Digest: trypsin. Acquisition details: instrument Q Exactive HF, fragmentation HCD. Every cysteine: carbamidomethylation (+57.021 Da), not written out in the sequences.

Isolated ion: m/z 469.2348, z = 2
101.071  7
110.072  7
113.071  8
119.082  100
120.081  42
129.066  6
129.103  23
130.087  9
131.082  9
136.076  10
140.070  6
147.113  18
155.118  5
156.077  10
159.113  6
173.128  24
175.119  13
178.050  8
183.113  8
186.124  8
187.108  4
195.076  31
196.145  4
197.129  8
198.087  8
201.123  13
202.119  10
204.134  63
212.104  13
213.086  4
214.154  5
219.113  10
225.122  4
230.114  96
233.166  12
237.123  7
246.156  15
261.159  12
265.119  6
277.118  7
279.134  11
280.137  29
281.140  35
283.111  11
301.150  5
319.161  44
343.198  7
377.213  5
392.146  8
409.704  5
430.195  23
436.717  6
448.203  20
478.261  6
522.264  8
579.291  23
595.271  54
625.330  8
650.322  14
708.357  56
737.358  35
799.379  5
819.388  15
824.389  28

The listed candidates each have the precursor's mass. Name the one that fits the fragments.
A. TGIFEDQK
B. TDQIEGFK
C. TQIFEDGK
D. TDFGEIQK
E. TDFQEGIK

C.

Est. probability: 0.99
Interpreted peaks: {"101.071": "Q immonium", "120.081": "F immonium", "129.103": "y(1)-H2O+", "130.087": "y(1)-NH3+", "147.113": "y(1)+", "186.124": "y(2)-H2O+", "187.108": "y(2)-NH3+", "202.119": "a(2)+", "204.134": "y(2)+", "212.104": "b(2)-H2O+", "213.086": "b(2)-NH3+", "230.114": "b(2)+", "233.166": "int. IF-CO", "261.159": "int. IF", "277.118": "int. FE", "301.150": "y(3)-H2O+", "319.161": "y(3)+", "343.198": "b(3)+", "392.146": "int. FED", "409.704": "y(7)-H2O++", "430.195": "y(4)-H2O+", "448.203": "y(4)+", "595.271": "y(5)+", "708.357": "y(6)+", "819.388": "y(7)-NH3+"}